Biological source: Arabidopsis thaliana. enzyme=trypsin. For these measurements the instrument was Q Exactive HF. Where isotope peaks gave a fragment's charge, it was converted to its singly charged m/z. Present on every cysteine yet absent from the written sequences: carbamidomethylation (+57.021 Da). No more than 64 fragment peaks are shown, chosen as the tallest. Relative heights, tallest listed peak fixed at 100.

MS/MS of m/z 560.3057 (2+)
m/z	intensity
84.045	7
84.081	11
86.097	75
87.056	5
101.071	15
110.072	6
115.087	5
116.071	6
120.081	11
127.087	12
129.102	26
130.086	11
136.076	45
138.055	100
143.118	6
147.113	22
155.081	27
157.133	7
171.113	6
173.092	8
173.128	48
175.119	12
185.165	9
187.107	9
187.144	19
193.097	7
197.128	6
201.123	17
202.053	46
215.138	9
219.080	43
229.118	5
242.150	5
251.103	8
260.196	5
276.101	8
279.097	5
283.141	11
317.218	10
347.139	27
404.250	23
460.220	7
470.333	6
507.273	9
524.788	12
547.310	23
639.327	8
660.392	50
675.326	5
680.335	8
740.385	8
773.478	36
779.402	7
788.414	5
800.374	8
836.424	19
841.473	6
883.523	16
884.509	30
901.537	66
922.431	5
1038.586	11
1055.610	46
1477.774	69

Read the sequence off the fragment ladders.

Converting the precursor at m/z 560.3057 (2+) to neutral mass gives 1118.597 Da.

y series, C-terminal end first, starting from the mass of water plus a proton (19.018):
y1 147.113: +128.095 = K
y2 260.196: +113.083 = L/I
y3 317.218: +57.022 = G
y4 404.250: +87.032 = S
y5 547.310: +143.060 = E(+14.02)
y6 660.392: +113.082 = L/I
y7 773.478: +113.086 = L/I
y8 901.537: +128.059 = Q
Step from the final y ion to the whole peptide (MH+): 218.07 = a mass that would fit A + M(+15.99), or M + S

b-ion series, N-terminus onward, starting at 1.007 (a proton):
b2 219.080: +218.073 = a mass that would fit A + M(+15.99), or M + S
b3 347.139: +128.059 = Q
b4 460.220: +113.081 = L/I

Partial sequence: [218.073]QLLE[+14.0157]SGLK. Each L may be isoleucine.

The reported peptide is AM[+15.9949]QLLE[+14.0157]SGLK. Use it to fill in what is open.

AM[+15.9949] weighs 218.073, for the gap of 218.073.
Calculated mass 1118.601 Da; observed 1118.597 Da.

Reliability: highly likely
Fragment annotation:
y1: 147.113
y2: 260.196
y3: 317.218
y4: 404.250
y5: 547.310
y6: 660.392
y7: 773.478
y8: 901.537
y9 2+: 524.788
b2: 219.080
b3: 347.139
b4: 460.220
y1-H2O: 129.102
y1-NH3: 130.086
y8-H2O: 883.523
y8-NH3: 884.509
b2-CH4SO: 155.081
b3-CH4SO: 283.141
imm. Q-NH3: 84.045
imm. K-NH3: 84.081
imm. L/I: 86.097
imm. Q: 101.071